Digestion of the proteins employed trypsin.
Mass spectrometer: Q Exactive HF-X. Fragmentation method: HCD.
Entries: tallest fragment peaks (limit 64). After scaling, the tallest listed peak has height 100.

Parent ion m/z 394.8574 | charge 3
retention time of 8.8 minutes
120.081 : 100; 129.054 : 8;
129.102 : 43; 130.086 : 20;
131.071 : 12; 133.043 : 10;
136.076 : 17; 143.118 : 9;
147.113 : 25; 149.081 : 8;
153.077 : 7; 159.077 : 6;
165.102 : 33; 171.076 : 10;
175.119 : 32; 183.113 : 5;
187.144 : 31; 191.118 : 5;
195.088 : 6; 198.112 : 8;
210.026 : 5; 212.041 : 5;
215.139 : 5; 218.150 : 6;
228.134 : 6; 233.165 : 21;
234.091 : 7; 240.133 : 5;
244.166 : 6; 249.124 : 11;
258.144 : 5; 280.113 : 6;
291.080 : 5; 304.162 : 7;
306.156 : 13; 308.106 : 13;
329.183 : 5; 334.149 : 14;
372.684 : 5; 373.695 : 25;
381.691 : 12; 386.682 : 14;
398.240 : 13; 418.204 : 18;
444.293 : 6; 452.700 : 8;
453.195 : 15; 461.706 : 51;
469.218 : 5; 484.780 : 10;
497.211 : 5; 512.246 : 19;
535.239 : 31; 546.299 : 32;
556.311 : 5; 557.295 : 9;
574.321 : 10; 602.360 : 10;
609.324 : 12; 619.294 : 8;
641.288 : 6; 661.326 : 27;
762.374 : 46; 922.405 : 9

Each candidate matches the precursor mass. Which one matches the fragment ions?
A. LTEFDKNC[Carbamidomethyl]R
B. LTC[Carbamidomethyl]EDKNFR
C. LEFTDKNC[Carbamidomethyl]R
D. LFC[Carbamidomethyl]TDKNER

D. Matched b and y fragment ions: 3 for A, 3 for B, 2 for C and 10 for D.

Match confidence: very high
Fragment matches:
  175.119 y1
  304.162 y2
  418.204 y3
  546.299 y4
  661.326 y5
  762.374 y6
  381.691 y6^2
  922.405 y7
  461.706 y7^2
  535.239 y8^2
  372.684 y6-H2O^2
  452.700 y7-H2O^2
  453.195 y7-NH3^2
  233.165 a2
  280.113 internal-FC[Carbamidomethyl]-CO
  308.106 internal-FC[Carbamidomethyl]
  120.081 immonium F
  133.043 immonium C(cam)